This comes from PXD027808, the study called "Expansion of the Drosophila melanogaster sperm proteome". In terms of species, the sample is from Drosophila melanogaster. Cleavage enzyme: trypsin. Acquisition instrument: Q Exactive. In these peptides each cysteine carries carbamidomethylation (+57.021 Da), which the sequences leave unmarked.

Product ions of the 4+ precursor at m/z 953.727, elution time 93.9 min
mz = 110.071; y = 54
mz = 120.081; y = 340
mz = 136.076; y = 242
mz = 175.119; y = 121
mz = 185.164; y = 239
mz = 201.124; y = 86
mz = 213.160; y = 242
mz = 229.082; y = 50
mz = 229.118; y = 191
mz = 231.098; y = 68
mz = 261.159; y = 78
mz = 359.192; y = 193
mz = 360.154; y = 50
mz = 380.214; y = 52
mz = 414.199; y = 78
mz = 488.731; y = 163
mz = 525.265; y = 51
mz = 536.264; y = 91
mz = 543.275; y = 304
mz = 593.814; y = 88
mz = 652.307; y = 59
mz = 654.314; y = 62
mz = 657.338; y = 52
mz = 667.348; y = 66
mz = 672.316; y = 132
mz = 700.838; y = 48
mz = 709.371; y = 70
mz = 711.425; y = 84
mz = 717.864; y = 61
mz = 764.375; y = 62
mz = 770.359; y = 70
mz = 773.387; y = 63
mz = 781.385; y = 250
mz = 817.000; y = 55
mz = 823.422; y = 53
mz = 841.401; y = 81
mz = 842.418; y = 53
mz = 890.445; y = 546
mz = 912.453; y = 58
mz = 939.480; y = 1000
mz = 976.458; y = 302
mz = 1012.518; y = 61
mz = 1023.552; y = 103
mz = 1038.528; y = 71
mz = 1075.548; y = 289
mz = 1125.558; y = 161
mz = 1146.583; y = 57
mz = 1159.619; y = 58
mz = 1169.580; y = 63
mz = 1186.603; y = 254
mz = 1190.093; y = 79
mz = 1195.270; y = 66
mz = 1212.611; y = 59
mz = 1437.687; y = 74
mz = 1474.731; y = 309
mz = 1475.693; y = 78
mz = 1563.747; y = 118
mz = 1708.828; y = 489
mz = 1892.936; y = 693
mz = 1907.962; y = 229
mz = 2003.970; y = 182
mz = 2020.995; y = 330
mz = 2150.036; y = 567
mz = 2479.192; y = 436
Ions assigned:
359.192: y3 +PDK
543.275: y5 +PS
672.316: y6 +E
842.418: y8 +GI
939.480: y9 +P
1038.528: y10 +V
1169.580: y11 +M
1474.731: y14 +PAH
781.385: y15 2+ +S
1708.828: y16 +F
890.445: y17 2+ +A
1892.936: y18 +L
2020.995: y19 +Q
2150.036: y20 +E
1075.548: y20 2+
2479.192: y23 +TEV
213.160: b2 +IV
711.425: b6
1023.552: b9 +PTN
1186.603: b10 +Y
593.814: b10 2+
667.348: b11 2+ +F
717.864: b12 2+ +T
525.265: y5-H2O
654.314: y6-H2O
2003.970: y19-NH3
709.371: b12-NH3 2+
773.387: b13-H2O 2+
823.422: b14-NH3 2+
185.164: a2
201.124: internal LD-CO
229.118: internal LD
231.098: internal TE
536.264: internal PAHMV
110.071: immonium H
120.081: immonium F
136.076: immonium Y
Ranked matches: {"IVLDRNPTNYFTEVEQLAFSPAHMVPGIEPSPDK": "99%"}
PTMs: none; Formula: C172H263N43O53S; Bond coverage: 20 of 33; Order taken from the database: I1-V2, L3-N6, P7-N9, E13-V14, P21-H23, G27-I28, P30-S31, P32-K34